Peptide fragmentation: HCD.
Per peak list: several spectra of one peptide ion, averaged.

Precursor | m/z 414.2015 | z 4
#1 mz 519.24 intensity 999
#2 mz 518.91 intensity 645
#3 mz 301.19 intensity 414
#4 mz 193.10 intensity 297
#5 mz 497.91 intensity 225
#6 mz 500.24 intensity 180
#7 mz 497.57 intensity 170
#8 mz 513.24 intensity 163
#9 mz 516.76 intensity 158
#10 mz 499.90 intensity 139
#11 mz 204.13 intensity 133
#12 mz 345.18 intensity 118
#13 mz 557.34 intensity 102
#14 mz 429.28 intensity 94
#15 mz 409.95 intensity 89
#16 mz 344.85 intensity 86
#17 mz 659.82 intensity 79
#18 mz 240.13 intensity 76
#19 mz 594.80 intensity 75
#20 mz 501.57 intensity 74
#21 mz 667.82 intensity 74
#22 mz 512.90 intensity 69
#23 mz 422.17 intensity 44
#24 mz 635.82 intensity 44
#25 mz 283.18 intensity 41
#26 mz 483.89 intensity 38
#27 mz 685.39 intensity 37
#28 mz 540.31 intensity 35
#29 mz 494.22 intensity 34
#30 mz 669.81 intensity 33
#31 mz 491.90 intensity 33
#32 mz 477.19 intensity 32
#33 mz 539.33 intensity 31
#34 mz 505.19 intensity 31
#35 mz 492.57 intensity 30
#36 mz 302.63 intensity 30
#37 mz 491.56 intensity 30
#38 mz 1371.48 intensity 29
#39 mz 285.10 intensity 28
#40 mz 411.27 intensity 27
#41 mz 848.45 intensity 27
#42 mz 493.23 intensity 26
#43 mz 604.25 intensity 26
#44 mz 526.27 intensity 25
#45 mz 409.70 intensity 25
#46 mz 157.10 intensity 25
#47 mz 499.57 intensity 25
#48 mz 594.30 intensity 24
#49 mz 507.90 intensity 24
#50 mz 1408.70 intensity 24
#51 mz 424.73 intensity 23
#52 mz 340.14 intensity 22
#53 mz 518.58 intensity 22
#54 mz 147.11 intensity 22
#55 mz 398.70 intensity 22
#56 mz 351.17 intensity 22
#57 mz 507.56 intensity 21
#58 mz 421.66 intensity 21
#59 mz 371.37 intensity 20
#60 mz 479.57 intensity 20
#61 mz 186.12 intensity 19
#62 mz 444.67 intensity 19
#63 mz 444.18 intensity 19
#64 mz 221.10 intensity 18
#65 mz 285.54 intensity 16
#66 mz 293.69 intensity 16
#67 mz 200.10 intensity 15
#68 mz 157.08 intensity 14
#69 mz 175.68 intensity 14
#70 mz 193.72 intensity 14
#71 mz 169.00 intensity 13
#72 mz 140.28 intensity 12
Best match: VGYM(+15.99)HW(+15.99)YQQKPGK 0.90; else VGYM(+15.99)H(+15.99)WYQQKPGK 0.05
Modified residues: oxidation on M4 and oxidation on W6 | Backbone bonds with an ion: 12 of 12 | Residues the ladder does not order: none
Fragment matches, assuming the first: 147.11 (y1) | 204.13 (y2) | 301.19 (y3) | 429.28 (y4) | 557.34 (y5) | 685.39 (y6) | 848.45 (y7) | 424.73 (y7++) | 594.30 (y9++) | 667.82 (y10++) | 499.90 (y11+++) | 518.91 (y12+++) | 157.10 (b2) | 604.25 (b5) | 302.63 (b5++) | 186.12 (y2-H2O) | 283.18 (y3-H2O) | 411.27 (y4-H2O) | 540.31 (y5-NH3) | 635.82 (y10-CH4SO++) | 409.70 (precursor-H2O++++) | 409.95 (precursor-NH3++++) | 505.19 (internal-GYM(+15.99)H) | 500.24 (y11+++ isotope) | 519.24 (y12+++ isotope)